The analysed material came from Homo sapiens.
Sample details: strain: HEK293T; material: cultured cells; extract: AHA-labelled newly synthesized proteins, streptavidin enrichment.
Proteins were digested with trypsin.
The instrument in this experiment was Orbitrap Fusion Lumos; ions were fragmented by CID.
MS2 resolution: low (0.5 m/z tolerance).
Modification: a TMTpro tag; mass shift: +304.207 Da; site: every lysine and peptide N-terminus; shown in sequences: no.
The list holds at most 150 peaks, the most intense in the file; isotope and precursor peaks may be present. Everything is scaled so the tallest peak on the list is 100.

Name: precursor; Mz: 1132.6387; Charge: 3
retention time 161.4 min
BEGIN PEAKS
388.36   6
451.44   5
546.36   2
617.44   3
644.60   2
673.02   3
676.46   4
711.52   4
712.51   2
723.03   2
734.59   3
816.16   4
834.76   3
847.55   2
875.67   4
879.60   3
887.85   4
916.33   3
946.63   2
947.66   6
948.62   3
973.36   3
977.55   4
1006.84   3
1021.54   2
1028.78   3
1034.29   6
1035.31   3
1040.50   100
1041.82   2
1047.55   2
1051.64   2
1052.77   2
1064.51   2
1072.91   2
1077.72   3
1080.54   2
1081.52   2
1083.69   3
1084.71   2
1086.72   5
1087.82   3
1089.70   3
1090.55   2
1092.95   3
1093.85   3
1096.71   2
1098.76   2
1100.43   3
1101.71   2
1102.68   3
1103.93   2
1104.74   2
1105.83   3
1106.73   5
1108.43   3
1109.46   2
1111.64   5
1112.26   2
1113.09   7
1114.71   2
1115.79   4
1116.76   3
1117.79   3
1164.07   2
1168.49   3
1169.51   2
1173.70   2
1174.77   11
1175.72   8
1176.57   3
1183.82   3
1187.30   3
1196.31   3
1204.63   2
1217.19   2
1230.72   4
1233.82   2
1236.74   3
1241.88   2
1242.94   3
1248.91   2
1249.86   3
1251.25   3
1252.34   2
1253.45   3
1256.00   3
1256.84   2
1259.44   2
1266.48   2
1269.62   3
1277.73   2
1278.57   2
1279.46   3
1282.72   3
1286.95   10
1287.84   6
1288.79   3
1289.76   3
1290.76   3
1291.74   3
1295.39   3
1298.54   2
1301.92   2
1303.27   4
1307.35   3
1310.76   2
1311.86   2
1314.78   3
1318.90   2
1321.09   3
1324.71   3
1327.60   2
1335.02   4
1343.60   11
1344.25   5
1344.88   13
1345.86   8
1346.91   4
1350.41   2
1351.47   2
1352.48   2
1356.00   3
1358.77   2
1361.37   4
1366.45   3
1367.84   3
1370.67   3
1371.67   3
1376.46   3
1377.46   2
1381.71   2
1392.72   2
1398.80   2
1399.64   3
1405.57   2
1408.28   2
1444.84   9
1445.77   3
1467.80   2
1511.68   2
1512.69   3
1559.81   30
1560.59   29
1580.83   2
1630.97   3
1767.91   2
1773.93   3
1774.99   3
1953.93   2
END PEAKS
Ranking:
* TITDVINIGIGGSDLGPLMVTEALKPY | 90%
PTMs: only the fixed ones
Formula: C141[13C]14H257N31[15N]4O46S
Calculated monoisotopic mass: 3394.8919 Da
Precursor mass error: +0.7 ppm
Backbone bonds with an ion: 6 of 26
Neutral mass: 3394.894 Da
Fragment annotation: [(711.52, "y3"), (947.66, "b6"), (1174.77, "b8"), (1344.88, "b10"), (1286.95, "b23 2+"), (1343.60, "b24 2+"), (1559.81, "b25 2+"), (712.51, "y3 isotope"), (948.62, "b6 isotope"), (1175.72, "b8 isotope"), (1345.86, "b10 isotope")]